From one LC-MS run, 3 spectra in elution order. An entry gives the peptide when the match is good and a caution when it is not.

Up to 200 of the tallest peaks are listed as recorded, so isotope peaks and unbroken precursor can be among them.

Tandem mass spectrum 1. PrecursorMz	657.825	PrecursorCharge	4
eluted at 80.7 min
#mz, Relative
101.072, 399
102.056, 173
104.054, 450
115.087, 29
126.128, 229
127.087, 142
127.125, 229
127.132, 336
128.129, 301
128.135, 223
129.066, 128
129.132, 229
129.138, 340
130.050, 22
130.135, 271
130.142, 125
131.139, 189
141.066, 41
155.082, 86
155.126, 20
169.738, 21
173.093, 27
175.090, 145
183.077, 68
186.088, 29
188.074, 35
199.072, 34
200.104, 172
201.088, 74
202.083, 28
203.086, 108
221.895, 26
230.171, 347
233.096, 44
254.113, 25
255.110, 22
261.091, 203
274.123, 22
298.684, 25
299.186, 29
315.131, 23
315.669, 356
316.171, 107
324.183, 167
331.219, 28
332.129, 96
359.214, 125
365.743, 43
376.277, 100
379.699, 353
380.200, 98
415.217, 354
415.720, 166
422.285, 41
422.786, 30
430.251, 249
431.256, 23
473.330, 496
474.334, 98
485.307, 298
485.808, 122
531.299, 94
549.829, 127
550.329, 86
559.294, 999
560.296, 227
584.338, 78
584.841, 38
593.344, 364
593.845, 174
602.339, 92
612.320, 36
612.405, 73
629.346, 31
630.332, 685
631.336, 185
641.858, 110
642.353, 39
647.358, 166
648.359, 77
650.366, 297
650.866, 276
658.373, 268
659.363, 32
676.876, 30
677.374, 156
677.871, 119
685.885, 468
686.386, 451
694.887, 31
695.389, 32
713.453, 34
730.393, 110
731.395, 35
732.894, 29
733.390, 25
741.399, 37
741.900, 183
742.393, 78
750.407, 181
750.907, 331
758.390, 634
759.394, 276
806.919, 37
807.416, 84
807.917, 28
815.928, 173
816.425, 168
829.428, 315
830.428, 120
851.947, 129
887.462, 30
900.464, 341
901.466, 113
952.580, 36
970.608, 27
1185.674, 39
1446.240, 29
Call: [+229.1629]-EAEAQAAMEANSEGS[+79.9663]LTRPK[+229.1629]
Estimated probability: 98%
Alternatives: none
Mods: a TMT 6/10/11-plex tag on the N-terminus, phosphorylation on S15 and a TMT 6/10/11-plex tag on K20; Chemical formula: C100[13C]8H181N28[15N]2O41PS; Intensity explained: 75%; Neutral mass: 2627.271 Da
Annotation:
* 101.072 = imm. Q
* 102.056 = imm. E
* 104.054 = imm. M
* 126.128 = tag reporter
* 127.125 = tag reporter
* 127.132 = tag reporter
* 128.129 = tag reporter
* 128.135 = tag reporter
* 129.132 = tag reporter
* 129.138 = tag reporter
* 130.135 = tag reporter
* 130.142 = tag reporter
* 131.139 = tag reporter
* 173.093 = int. AE-CO
* 175.090 = int. AM-CO
* 183.077 = int. AE-H2O
* 186.088 = int. AN
* 200.104 = int. AQ
* 201.088 = int. AE
* 202.083 = int. NS
* 203.086 = int. AM
* 230.171 = intact tag
* 233.096 = int. ME-CO
* 261.091 = int. ME
* 274.123 = int. AAM
* 315.131 = int. EAN
* 331.219 = a1+
* 332.129 = int. AME
* 359.214 = b1+
* 365.743 = y4++
* 376.277 = y1+
* 422.285 = y5++
* 422.786 = y5++ M+1
* 430.251 = b2+
* 431.256 = b2+ M+1
* 473.330 = y2+
* 474.334 = y2+ M+1
* 485.307 = y7-H3PO4++
* 485.808 = y7-H3PO4++ M+1
* 531.299 = a3+
* 549.829 = y8-H3PO4++
* 550.329 = y8-H3PO4++ M+1
* 559.294 = b3+
* 560.296 = b3+ M+1
* 593.344 = y9-H3PO4++
* 593.845 = y9-H3PO4++ M+1
* 602.339 = a4+
* 612.320 = b4-H2O+
* 612.405 = y3-NH3+
* 630.332 = b4+
* 631.336 = b4+ M+1
* 650.366 = y10-H3PO4++
* 650.866 = y10-H3PO4++ M+1
* 685.885 = y11-H3PO4++
* 686.386 = y11-H3PO4++ M+1
* 713.453 = y4-NH3+
* 730.393 = a5+
* 731.395 = a5+ M+1
* 750.407 = y12-H3PO4++
* 758.390 = b5+
* 759.394 = b5+ M+1
* 815.928 = y13-H3PO4++
* 816.425 = y13-H3PO4++ M+1
* 829.428 = b6+
* 830.428 = b6+ M+1
* 900.464 = b7+
* 901.466 = b7+ M+1
* 1185.674 = y9-H3PO4+

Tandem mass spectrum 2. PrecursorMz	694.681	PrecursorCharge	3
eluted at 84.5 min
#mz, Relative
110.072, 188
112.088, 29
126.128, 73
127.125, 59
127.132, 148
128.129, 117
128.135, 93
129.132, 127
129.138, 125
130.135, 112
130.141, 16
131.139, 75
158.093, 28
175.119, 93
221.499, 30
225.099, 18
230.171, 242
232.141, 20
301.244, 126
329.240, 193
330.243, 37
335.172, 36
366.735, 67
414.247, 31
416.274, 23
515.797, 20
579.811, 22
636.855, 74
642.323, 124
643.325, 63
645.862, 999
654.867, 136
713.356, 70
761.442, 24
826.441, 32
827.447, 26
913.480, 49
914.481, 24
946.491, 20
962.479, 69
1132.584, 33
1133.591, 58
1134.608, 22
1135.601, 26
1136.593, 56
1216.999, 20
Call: [+229.1629]-VPPAS[+79.9663]PSSHSLAPPSGER
Estimated probability: 50%
Alternatives: [+229.1629]-VPPASPSS[+79.9663]HSLAPPSGER 20%; [+229.1629]-VPPASPS[+79.9663]SHSLAPPSGER 15%
Neutral mass: 2081.021 Da
Annotation for the leading candidate:
* 110.072 = imm. H
* 112.088 = imm. R-NH3
* 126.128 = tag reporter
* 127.125 = tag reporter
* 127.132 = tag reporter
* 128.129 = tag reporter
* 128.135 = tag reporter
* 129.132 = tag reporter
* 129.138 = tag reporter
* 130.135 = tag reporter
* 130.141 = tag reporter
* 131.139 = tag reporter
* 158.093 = y1-NH3+
* 175.119 = y1+
* 230.171 = intact tag
* 301.244 = a1+
* 329.240 = b1+
* 330.243 = b1+ M+1
* 579.811 = b10-H3PO4++
* 642.323 = y6+
* 643.325 = y6+ M+1
* 713.356 = y7+
* 826.441 = y8+
* 827.447 = y8+ M+1
* 913.480 = y9+
* 914.481 = y9+ M+1

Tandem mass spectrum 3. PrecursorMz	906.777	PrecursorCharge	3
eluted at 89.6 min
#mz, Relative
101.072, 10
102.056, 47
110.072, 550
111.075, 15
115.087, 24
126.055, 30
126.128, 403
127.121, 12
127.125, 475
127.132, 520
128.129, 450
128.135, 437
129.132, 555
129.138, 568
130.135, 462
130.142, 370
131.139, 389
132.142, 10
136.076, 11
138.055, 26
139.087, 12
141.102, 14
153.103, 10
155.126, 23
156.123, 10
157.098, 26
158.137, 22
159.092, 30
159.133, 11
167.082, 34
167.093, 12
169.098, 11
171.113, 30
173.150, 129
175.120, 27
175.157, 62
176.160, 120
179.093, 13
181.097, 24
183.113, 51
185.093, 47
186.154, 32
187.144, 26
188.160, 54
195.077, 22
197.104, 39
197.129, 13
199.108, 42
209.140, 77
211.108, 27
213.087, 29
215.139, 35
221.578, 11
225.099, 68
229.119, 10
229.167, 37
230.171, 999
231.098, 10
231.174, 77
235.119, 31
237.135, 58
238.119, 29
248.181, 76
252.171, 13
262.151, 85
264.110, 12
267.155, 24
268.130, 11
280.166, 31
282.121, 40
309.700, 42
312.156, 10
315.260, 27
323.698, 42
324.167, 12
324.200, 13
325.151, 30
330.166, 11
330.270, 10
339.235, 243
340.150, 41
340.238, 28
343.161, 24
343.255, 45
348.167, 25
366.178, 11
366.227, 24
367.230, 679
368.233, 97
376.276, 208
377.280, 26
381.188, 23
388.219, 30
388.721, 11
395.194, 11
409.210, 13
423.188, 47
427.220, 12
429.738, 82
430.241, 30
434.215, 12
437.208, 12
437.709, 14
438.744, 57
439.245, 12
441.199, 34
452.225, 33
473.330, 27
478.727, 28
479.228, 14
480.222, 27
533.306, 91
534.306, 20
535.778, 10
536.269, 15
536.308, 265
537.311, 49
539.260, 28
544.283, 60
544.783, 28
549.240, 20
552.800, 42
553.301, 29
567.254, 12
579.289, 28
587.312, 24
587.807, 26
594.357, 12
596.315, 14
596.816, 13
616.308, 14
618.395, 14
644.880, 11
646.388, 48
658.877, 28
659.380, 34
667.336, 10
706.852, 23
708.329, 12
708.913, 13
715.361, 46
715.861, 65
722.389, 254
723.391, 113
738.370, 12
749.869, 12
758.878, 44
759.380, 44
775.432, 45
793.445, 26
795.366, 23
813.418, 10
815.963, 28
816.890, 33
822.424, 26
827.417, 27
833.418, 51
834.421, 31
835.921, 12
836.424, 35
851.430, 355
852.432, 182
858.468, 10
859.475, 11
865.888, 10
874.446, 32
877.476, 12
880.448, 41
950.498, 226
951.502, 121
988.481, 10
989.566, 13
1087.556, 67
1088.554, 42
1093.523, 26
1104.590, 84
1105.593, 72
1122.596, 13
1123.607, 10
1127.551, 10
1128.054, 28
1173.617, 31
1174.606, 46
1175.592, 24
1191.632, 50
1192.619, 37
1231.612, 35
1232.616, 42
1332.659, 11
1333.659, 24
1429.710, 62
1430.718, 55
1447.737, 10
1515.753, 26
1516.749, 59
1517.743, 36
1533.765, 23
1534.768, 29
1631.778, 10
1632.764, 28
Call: [+229.1629]-HPS[+79.9663]IETLDSPTGSHVEWC[+57.0215]K[+229.1629]
Estimated probability: 95%
Alternatives: none
Mods: a TMT 6/10/11-plex tag on the N-terminus, phosphorylation on S3, carbamidomethylation on C18 and a TMT 6/10/11-plex tag on K19; Chemical formula: C110[13C]8H183N28[15N]2O39PS; Intensity explained: 81%; Neutral mass: 2717.309 Da
Annotation:
* 102.056 = imm. E
* 110.072 = imm. H
* 111.075 = imm. H M+1
* 126.128 = tag reporter
* 127.121 = tag reporter
* 127.125 = tag reporter
* 127.132 = tag reporter
* 128.129 = tag reporter
* 128.135 = tag reporter
* 129.132 = tag reporter
* 129.138 = tag reporter
* 130.135 = tag reporter
* 130.142 = tag reporter
* 131.139 = tag reporter
* 132.142 = tag reporter M+1
* 157.098 = int. SP-CO
* 159.092 = imm. W
* 167.082 = int. SP-H2O
* 171.113 = int. PT-CO
* 181.097 = int. PT-H2O
* 185.093 = int. SP
* 187.144 = int. TL-CO
* 197.104 = int. SH-CO
* 197.129 = int. TL-H2O
* 199.108 = int. PT
* 209.140 = int. HV-CO
* 213.087 = int. ET-H2O
* 215.139 = int. TL
* 225.099 = int. SH
* 229.119 = int. LD
* 230.171 = intact tag
* 231.098 = int. ET
* 231.174 = intact tag M+1
* 237.135 = int. HV
* 264.110 = int. GSH-H2O
* 267.155 = b3-H3PO4++
* 282.121 = int. GSH
* 312.156 = int. TLD-H2O
* 323.698 = b4-H3PO4++
* 324.167 = int. SHV
* 324.200 = b4-H3PO4++ M+1
* 330.166 = int. TLD
* 339.235 = a1+
* 340.238 = a1+ M+1
* 343.161 = int. SPTG
* 348.167 = int. HVE-H2O
* 366.178 = int. HVE
* 367.230 = b1+
* 368.233 = b1+ M+1
* 376.276 = y1+
* 377.280 = y1+ M+1
* 381.188 = int. GSHV
* 388.219 = b5-H3PO4++
* 388.721 = b5-H3PO4++ M+1
* 437.208 = b5++
* 438.744 = b6-H3PO4++
* 439.245 = b6-H3PO4++ M+1
* 478.727 = b6-H2O++
* 479.228 = b6-H2O++ M+1
* 480.222 = int. PTGSH
* 533.306 = b3-H3PO4+
* 534.306 = b3-H3PO4+ M+1
* 536.308 = y2+
* 537.311 = y2+ M+1
* 552.800 = b8-H3PO4++
* 553.301 = b8-H3PO4++ M+1
* 579.289 = y7-NH3++
* 596.315 = b9-H3PO4++
* 596.816 = b9-H3PO4++ M+1
* 616.308 = y8++
* 646.388 = b4-H3PO4+
* 706.852 = y10-NH3++
* 715.361 = y10++
* 715.861 = y10++ M+1
* 722.389 = y3+
* 723.391 = y3+ M+1
* 749.869 = y11-H2O++
* 758.878 = y11++
* 759.380 = y11++ M+1
* 775.432 = b5-H3PO4+
* 833.418 = y4-H2O+
* 834.421 = y4-H2O+ M+1
* 835.921 = b14-H3PO4++
* 851.430 = y4+
* 852.432 = y4+ M+1
* 950.498 = y5+
* 951.502 = y5+ M+1
* 989.566 = b7-H3PO4+
* 1104.590 = b8-H3PO4+
* 1105.593 = b8-H3PO4+ M+1
* 1127.551 = y18-H3PO4++
* 1191.632 = b9-H3PO4+
* 1231.612 = y8+
* 1232.616 = y8+ M+1
* 1332.659 = y9+
* 1429.710 = y10+
* 1430.718 = y10+ M+1
* 1516.749 = y11+
* 1517.743 = y11+ M+1
* 1533.765 = b13-H3PO4+
* 1534.768 = b13-H3PO4+ M+1

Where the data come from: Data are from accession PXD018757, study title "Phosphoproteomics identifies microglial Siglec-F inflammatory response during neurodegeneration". The sample under study is from Mus musculus. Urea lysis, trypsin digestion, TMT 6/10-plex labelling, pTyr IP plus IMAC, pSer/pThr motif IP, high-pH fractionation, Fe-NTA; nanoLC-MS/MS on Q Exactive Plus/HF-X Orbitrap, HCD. Recorded for this sample: method: TMT labelled, phosphopeptide enrichment, LC-MS/MS. Proteins were subjected to digestion with trypsin. Fragmentation mode: HCD.